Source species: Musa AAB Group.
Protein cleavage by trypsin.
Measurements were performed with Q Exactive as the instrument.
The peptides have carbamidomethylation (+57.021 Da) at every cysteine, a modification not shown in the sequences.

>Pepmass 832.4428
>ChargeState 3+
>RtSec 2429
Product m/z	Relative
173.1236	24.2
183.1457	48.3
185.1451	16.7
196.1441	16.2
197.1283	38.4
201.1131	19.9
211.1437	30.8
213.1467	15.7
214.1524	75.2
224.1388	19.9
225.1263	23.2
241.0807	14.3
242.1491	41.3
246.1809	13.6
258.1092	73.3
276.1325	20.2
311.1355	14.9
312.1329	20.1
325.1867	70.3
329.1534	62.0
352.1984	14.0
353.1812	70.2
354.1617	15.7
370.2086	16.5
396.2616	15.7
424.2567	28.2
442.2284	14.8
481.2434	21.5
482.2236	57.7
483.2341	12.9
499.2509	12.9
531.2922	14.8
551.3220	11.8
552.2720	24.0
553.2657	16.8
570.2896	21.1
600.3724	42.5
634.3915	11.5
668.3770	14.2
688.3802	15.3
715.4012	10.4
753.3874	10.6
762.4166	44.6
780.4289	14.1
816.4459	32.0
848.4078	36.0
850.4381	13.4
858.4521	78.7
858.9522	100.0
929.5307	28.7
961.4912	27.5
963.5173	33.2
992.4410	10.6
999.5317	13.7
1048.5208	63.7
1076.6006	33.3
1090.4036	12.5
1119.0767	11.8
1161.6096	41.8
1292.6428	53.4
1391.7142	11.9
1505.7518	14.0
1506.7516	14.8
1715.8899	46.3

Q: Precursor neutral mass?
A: It comes to 2494.307 Da, via (m/z − 1.00728) × 3.

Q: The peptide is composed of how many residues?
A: Peptide length = 22 residues.

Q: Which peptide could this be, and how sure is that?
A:
#1 QIQEAPIPLNVMLSICHSAFVK | 99%

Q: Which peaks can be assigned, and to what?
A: 197.1283 -> y3²⁺ | 211.1437 -> int(PI) | 214.1524 -> a2 | 224.1388 -> b2-H2O | 225.1263 -> b2-NH3 | 242.1491 -> b2 | 246.1809 -> y2 | 258.1092 -> int(QE) | 325.1867 -> int(PLN) | 352.1984 -> b3-H2O | 353.1812 -> b3-NH3 | 370.2086 -> b3 | 424.2567 -> int(PLNV) | 442.2284 -> int(IQEA) | 481.2434 -> y8²⁺ | 482.2236 -> b4-NH3 | 499.2509 -> b4 | 551.3220 -> y5 | 552.2720 -> b5-H2O | 553.2657 -> b5-NH3 | 570.2896 -> b5 | 634.3915 -> int(PIPLNV) | 668.3770 -> int(PLNVML) | 688.3802 -> y6 | 753.3874 -> y13²⁺ | 762.4166 -> b7-H2O | 780.4289 -> b7 | 848.4078 -> y7 | 858.4521 -> y15²⁺ | 858.9522 -> y15²⁺ iso1 | 961.4912 -> y8 | 963.5173 -> y17²⁺ | 1048.5208 -> y9 | 1119.0767 -> y20-NH3²⁺ | 1161.6096 -> y10 | 1292.6428 -> y11 | 1391.7142 -> y12 | 1505.7518 -> y13 | 1506.7516 -> y13 iso1 | 1715.8899 -> y15